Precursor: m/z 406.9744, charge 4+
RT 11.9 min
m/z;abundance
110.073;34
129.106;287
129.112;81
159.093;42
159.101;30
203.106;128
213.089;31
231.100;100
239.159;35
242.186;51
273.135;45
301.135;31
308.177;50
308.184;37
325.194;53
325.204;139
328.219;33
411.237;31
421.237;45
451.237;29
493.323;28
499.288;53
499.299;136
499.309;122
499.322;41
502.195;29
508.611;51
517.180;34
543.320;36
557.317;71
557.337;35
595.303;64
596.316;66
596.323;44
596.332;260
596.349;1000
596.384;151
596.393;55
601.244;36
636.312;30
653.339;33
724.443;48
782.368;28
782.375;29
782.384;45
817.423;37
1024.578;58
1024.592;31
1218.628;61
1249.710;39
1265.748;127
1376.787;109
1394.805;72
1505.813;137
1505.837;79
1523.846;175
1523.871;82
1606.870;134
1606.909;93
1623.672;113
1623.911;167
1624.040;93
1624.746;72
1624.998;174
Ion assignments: 129.112 imm. R, 159.093 imm. W, 203.106 a2, 213.089 b2-H2O, 231.100 b2, 325.204 internal PAR, 411.237 y4-NH3, 451.237 b7(2+), 499.299 y5, 508.611 y13(3+), 557.317 internal KNWK, 596.349 y6, 724.443 y7, 1024.578 y9, 1265.748 y11, 1376.787 y12-H2O, 1394.805 y12, 1505.813 y13-H2O, 1523.846 y13
Ranking:
- TEELKNWKPARPVG 99%
Molecular formula: C73H117N21O21 | Calculated mass: 1623.8733 Da | Explained intensity: 45% | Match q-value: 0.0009 | Protein's organism: Homo sapiens

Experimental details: Taxonomy: Homo sapiens. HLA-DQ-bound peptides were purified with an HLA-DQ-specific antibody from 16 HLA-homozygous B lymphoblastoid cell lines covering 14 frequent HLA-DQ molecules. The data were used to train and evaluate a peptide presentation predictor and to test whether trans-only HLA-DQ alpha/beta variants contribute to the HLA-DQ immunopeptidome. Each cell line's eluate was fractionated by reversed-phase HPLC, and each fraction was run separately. Sample conditions: run type: fraction series; strain: IHW09100; material: HLA-homozygous B lymphoblastoid cells; medium: RPMI with 15% fetal bovine serum and sodium pyruvate; extract: HLA-DQ-bound peptides (SPVL3 antibody affinity eluate); fraction: RP-HPLC fraction 19. The peptides went into the measurement without being digested by a protease. For these measurements the instrument was TripleTOF 5600.